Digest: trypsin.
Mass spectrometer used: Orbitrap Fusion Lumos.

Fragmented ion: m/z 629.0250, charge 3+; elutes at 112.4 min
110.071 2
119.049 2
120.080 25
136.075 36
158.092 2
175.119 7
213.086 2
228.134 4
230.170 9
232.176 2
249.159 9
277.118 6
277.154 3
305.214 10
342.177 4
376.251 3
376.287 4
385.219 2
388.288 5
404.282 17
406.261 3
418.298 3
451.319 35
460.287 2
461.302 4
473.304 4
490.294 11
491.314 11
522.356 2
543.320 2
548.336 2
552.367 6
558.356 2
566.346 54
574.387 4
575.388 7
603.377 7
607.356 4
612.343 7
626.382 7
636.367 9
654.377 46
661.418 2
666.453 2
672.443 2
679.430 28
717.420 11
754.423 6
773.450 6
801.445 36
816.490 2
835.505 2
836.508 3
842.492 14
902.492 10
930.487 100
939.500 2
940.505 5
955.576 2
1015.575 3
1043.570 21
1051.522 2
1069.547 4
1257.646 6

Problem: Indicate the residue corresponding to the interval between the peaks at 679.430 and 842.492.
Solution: gap=163.062; residue=tyrosine (Y); residue mass=163.063

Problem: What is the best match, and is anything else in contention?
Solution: (+304.21)-VSYFEIYLDK(+304.21)
Probability: 99%
Runners-up: -

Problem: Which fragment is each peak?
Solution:
* 120.080 = imm F
* 136.075 = imm Y
* 249.159 = int IY-CO
* 277.118 = int FE
* 277.154 = int IY
* 305.214 = whole tag
* 376.287 = a1
* 404.282 = b1
* 451.319 = y1
* 473.304 = b2-H2O
* 491.314 = b2
* 548.336 = y2-H2O
* 566.346 = y2
* 626.382 = a3
* 636.367 = b3-H2O
* 654.377 = b3
* 661.418 = y3-H2O
* 679.430 = y3
* 773.450 = a4
* 801.445 = b4
* 842.492 = y4
* 902.492 = a5
* 930.487 = b5
* 955.576 = y5
* 1015.575 = a6
* 1043.570 = b6